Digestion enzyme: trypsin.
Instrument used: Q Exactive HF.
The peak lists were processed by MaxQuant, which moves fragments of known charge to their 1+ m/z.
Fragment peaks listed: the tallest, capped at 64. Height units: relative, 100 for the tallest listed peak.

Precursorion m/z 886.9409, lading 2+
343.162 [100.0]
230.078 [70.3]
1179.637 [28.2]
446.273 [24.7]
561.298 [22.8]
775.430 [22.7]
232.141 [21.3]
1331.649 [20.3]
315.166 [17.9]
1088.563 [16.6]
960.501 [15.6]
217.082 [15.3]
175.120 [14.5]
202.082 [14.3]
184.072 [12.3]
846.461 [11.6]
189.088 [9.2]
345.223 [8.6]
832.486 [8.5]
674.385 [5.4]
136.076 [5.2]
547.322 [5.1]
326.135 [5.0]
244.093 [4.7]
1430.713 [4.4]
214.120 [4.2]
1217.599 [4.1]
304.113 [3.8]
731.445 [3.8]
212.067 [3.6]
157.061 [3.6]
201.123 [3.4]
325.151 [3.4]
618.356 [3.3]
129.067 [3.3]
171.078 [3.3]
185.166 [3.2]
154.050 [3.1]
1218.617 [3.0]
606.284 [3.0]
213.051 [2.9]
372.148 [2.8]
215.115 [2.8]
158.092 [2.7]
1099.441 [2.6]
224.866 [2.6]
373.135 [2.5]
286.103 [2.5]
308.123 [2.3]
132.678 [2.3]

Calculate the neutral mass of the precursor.
It comes to 1771.867 Da, via (m/z − 1.00728) × 2.

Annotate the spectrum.
158.092: y1-17
175.120: y1
189.088: internal DT-28
202.082: a2
212.067: b2-18
213.051: b2-17
214.120: internal VN
215.115: y2-17
217.082: internal DT
230.078: b2
232.141: y2
244.093: internal NE
315.166: a3
325.151: b3-18
326.135: b3-17
343.162: b3
345.223: y3
372.148: internal NEQ
446.273: y4
561.298: y5
674.385: y6
775.430: y7
846.461: y8
960.501: y9
1088.563: y10
1217.599: y11
1331.649: y12
1430.713: y13

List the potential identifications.
NDIVNEQNATIDTLGR
Estimated probability: 0.99
Alternative assignments: none in contention